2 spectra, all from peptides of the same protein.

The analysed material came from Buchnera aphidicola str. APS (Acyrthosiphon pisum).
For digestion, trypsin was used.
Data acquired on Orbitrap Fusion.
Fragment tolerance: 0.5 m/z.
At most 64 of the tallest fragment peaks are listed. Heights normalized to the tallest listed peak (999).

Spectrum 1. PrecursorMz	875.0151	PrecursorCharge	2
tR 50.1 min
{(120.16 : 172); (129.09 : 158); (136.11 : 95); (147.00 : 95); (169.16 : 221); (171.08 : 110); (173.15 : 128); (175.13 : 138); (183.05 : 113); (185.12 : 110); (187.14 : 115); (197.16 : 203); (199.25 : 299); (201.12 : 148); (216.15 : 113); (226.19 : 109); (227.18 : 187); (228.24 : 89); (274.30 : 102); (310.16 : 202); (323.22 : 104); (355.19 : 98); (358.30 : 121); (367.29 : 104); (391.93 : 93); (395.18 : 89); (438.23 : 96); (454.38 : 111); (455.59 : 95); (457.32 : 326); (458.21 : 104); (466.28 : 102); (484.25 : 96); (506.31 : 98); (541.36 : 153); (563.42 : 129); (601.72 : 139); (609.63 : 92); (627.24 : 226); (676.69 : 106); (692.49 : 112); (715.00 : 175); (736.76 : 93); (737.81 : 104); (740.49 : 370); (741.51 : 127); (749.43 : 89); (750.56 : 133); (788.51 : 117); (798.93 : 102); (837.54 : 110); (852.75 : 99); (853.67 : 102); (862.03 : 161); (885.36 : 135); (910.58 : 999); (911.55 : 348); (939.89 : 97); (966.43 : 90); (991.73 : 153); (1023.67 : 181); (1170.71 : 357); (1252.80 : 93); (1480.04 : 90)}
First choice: LGVPVIFIPHLGPFSR
Estimated confidence: 99%
Labelled peaks: {"immonium F": 120.16, "b2": 171.08, "y1": 175.13, "b4": 367.29, "b5": 466.28, "y4": 506.31, "y5": 563.42, "y13 2+": 740.49, "y8": 910.58, "y8 isotope": 911.55, "y9": 1023.67, "y10": 1170.71, "y13": 1480.04}

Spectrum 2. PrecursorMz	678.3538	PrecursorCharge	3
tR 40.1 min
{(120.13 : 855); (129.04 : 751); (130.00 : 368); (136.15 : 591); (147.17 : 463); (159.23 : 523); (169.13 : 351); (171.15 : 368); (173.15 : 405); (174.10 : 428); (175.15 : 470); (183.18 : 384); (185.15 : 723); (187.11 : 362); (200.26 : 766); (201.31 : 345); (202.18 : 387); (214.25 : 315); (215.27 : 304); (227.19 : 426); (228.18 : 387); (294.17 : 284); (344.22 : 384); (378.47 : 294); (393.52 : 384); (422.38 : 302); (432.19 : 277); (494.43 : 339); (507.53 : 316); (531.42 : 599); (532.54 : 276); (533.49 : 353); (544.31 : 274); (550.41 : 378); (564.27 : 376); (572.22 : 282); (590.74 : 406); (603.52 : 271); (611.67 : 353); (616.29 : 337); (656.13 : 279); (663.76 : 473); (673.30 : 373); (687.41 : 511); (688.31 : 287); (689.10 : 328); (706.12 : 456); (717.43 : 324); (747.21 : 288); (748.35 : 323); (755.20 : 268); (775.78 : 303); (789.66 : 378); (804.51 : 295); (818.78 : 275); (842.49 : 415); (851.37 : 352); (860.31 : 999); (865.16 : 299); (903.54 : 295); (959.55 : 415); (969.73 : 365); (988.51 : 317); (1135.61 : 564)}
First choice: NSLNIDKLFSDVHQQFK
Estimated confidence: 99%
Labelled peaks: {"immonium F": 120.13, "y1": 147.17, "a2": 174.10, "b2": 202.18, "y2": 294.17, "y3": 422.38, "y4": 550.41, "y15 3+": 611.67, "y5": 687.41, "y5 isotope": 688.31, "y11 2+": 689.10, "y14 2+": 860.31, "y8": 988.51, "y9": 1135.61}

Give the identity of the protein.
N-acetyl-gamma-glutamyl-phosphate reductase (argC, P57156).

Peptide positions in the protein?
NSLNIDKLFSDVHQQFK (37-53), LGVPVIFIPHLGPFSR (222-237).

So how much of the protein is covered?
Together they cover 33 out of 334 residues (10%).